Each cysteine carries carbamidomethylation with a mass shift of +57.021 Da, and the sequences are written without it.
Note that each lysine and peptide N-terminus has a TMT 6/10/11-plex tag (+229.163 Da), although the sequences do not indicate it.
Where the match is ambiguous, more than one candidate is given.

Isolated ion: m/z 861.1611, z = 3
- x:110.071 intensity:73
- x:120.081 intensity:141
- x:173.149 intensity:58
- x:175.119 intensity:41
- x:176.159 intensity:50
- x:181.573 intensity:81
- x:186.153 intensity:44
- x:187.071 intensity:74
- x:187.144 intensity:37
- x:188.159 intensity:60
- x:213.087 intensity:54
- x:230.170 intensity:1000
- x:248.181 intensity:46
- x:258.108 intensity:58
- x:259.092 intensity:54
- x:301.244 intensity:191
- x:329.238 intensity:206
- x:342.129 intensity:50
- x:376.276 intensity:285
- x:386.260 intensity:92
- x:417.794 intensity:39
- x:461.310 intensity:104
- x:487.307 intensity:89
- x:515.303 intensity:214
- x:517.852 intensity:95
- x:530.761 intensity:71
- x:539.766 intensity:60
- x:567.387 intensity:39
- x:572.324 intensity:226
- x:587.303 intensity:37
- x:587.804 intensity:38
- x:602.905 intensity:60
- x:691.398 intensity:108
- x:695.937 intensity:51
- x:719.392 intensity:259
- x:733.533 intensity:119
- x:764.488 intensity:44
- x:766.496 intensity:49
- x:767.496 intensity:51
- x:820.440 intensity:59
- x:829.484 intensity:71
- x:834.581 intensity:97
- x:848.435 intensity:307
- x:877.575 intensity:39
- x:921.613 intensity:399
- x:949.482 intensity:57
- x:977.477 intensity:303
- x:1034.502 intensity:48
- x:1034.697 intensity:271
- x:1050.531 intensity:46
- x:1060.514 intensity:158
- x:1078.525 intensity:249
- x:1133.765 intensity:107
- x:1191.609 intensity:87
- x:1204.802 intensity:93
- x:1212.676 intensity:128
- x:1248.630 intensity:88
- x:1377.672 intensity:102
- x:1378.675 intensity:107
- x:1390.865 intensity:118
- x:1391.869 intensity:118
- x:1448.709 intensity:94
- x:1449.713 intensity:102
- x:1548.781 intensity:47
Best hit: VGEGFEETLGEAVISTKK, low, 50%; alternatively VGEGFEETLGEAVLSTKK, low, 50%
The sequence fits with Ile and with Leu.
Explained peaks, assuming the first: 230.170 tag ion, 921.613 y4+, 848.435 b6+, 977.477 b7+, 376.276 y1+, 1034.697 y5+, 719.392 b5+, 1078.525 b8+, 572.324 b4+, 515.303 b3+, 329.238 b1+, 301.244 a1+, 1060.514 b8-H2O+, 120.081 immonium F, 733.533 y2+, 1391.869 y9+ isotope, 1390.865 y9+, 691.398 a5+, 1378.675 b11+ isotope, 1133.765 y6+, 461.310 y4++, 1449.713 b12+ isotope, 1377.672 b11+, 834.581 y3+, 517.852 y5++, 1448.709 b12+, 1204.802 y7+, 386.260 b2+, 487.307 a3+, 1248.630 b10+, 1191.609 b9+, 187.071 internal GE, 602.905 y7++, 820.440 a6+, 258.108 internal GEA, 949.482 a7+, 259.092 internal EE, 695.937 y9++, 1050.531 a8+, 417.794 y3++, 567.387 y6++

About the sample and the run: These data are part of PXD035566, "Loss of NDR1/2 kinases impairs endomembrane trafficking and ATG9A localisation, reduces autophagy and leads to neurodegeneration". Organism(s): Mus musculus. The sample: strain: C57BL/6J background; material: hippocampus; time: postnatal day 20; extract: total proteome (phospho-enrichment flow-through), high-pH reversed-phase fraction; tmt mix: 5 control and 5 Ndr1/2 double knockout hippocampi; fraction: high-pH fraction 4. Digest: trypsin. Mass spectrometer: Orbitrap Eclipse. Fragmentation method: HCD.